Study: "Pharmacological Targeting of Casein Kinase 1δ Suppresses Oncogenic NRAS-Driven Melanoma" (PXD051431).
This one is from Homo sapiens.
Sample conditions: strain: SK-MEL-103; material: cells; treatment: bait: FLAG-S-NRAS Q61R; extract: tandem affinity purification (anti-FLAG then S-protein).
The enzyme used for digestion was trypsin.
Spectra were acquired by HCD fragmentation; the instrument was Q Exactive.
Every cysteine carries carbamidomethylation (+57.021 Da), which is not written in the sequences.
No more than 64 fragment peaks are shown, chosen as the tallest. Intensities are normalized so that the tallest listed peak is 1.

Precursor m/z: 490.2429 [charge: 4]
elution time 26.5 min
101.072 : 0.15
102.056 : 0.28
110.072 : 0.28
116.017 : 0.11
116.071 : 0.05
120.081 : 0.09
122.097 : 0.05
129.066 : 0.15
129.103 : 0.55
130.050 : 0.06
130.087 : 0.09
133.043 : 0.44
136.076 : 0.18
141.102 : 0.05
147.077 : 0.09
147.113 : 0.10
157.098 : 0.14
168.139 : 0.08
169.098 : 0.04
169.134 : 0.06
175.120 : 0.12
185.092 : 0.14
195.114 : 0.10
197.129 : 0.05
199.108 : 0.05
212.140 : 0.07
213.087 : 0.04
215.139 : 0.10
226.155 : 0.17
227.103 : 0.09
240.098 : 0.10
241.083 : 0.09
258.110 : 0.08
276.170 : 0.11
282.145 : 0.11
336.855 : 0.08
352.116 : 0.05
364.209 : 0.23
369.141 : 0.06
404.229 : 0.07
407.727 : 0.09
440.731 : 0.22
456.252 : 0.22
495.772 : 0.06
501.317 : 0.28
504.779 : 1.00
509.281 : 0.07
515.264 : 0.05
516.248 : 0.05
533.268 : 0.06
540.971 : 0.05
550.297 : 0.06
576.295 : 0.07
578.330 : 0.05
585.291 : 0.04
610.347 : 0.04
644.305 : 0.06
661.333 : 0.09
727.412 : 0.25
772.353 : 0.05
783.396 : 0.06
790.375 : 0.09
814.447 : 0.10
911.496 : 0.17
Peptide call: KFQEQECPPSPEPTRK (99%)
Monoisotopic mass: 1956.9364 Da; Bonds covered: 11 of 15; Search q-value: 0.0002; Source protein: Ras-related protein R-Ras2 (RRAS2, P62070); Residues: 177-192; Organism: Homo sapiens; Measured neutral mass: 1956.942 Da
What each peak is:
504.779	y9++
129.103	y1-H2O
133.043	Imm-C(cam)
501.317	y4
102.056	Imm-E
727.412	y6
364.209	y6++
456.252	y8++
911.496	y8
101.072	Imm-Q
157.098	internal-PS-CO
185.092	internal-PS
276.170	b2
282.145	internal-PPS
240.098	internal-QE-H2O
147.113	y1
814.447	y7
195.114	internal-PP
130.087	y1-NH3
120.081	Imm-F
790.375	b6
661.333	b5
407.727	y7++
227.103	internal-PE
336.855	y9+++
258.110	internal-QE
404.229	b3
495.772	y9-H2O++
533.268	b4
644.305	b5-NH3
515.264	b4-H2O
516.248	b4-NH3
199.108	internal-PT